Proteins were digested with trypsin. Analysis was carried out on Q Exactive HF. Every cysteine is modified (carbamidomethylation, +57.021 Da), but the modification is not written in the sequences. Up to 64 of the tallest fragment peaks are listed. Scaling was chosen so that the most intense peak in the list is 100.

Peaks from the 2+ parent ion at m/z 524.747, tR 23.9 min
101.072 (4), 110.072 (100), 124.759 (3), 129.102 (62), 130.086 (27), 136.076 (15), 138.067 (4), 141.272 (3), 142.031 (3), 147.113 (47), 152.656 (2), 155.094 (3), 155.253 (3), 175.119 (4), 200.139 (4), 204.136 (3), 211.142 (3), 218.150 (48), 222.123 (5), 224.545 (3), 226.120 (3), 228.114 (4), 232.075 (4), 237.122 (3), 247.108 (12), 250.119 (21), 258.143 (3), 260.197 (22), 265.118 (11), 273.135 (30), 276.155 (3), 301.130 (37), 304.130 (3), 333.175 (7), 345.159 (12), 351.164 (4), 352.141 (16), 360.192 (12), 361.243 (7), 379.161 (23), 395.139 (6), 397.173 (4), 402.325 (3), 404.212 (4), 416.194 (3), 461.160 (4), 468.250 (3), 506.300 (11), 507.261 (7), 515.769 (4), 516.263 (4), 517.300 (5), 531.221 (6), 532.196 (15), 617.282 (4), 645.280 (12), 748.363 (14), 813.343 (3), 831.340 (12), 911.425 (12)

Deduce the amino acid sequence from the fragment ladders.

A precursor at m/z 524.747 with charge 2+ means a neutral mass of 1047.479 Da.

y ions read from the C-terminal end; the starting point is water plus a proton (19.018):
y1 147.113: +128.095 = K
y2 218.150: +71.037 = A
y3 333.175: +115.025 = D
y4 404.212: +71.037 = A
y5 517.300: +113.088 = L/I
y7 748.363: +231.063 = maybe A + C(+57.02); order not shown
y8 911.425: +163.062 = Y
Delta mass, final y ion to intact peptide (MH+): 137.06 = H

b-ion series, N-terminus onward, starting at 1.007 (a proton):
b2 301.130: +300.123 = maybe H + Y, or N + W; order not shown
b3 461.160: +160.030 = C(+57.02)
b4 532.196: +71.036 = A
b5 645.280: +113.084 = L/I
b 831.340: +186.060 = maybe W, or A + D, or E + G; order not shown
What remains between the final b ion and the whole peptide (MH+, less water)? 199.14 = maybe A + K; order not shown

Peptide: HYCAIADAK | calculated mass: 1047.481 Da. The steps do not tell L from I, so the letters chosen there are not shown by the ladders.

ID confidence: 0.99
Annotated peaks: 147.113 -> y1, 218.150 -> y2, 333.175 -> y3, 404.212 -> y4, 517.300 -> y5, 748.363 -> y7, 911.425 -> y8, 301.130 -> b2, 461.160 -> b3, 532.196 -> b4, 645.280 -> b5, 831.340 -> b7, 129.102 -> y1-18, 130.086 -> y1-17, 200.139 -> y2-18, 813.343 -> b7-18, 273.135 -> a2, 617.282 -> a5, 232.075 -> internal CA, 345.159 -> internal CAI, 395.139 -> internal YCA, 416.194 -> internal CAIA, 110.072 -> Imm-H, 136.076 -> Imm-Y